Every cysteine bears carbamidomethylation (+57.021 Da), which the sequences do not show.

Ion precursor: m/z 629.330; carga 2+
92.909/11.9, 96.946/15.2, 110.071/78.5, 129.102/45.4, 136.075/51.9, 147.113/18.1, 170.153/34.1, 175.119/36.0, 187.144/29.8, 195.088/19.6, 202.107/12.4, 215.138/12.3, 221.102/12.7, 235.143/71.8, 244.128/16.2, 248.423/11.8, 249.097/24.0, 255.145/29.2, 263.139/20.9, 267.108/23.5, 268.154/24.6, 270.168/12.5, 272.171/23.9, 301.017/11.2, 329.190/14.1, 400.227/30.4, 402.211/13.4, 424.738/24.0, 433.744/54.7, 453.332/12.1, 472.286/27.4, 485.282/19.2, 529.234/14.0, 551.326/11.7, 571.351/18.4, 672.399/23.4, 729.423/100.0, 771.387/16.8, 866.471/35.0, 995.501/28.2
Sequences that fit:
* YVEHGTVSIPR (99%)
PTMs: none; Formula: C56H88N16O17; Explained intensity: 62%; Backbone bonds with an ion: 8 of 10; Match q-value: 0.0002; Taxon: Nitrospira moscoviensis; Measured neutral mass: 1256.645 Da; Residues whose order the peaks leave open: Y1-V2, S8-I9
Interpreted peaks:
* 729.42 = y7+
* 110.07 = imm. H
* 235.14 = a2+
* 433.74 = y8++
* 136.08 = imm. Y
* 175.12 = y1+
* 866.47 = y8+
* 255.15 = y2-NH3+
* 472.29 = y4+
* 249.10 = EH-H2O internal
* 424.74 = y8-H2O++
* 272.17 = y2+
* 267.11 = EH internal
* 672.40 = y6+
* 263.14 = b2+
* 195.09 = HG internal
* 571.35 = y5+
* 529.23 = b4+

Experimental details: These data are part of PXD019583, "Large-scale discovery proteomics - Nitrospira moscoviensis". The biological material was derived from Nitrospira moscoviensis. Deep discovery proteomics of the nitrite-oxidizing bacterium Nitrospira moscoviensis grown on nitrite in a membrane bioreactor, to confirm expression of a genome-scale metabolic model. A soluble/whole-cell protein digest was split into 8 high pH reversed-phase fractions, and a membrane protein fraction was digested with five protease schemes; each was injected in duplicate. Sample details: run type: fraction series; strain: M-1; genome: NZ_CP011801.1; material: cells; medium: NOB mineral salts medium with nitrite; setting: membrane bioreactor, steady state; extract: soluble protein fraction, high pH reversed-phase fractionated; fraction: high pH fraction 3. Proteolysis: trypsin. Recorded on Q Exactive.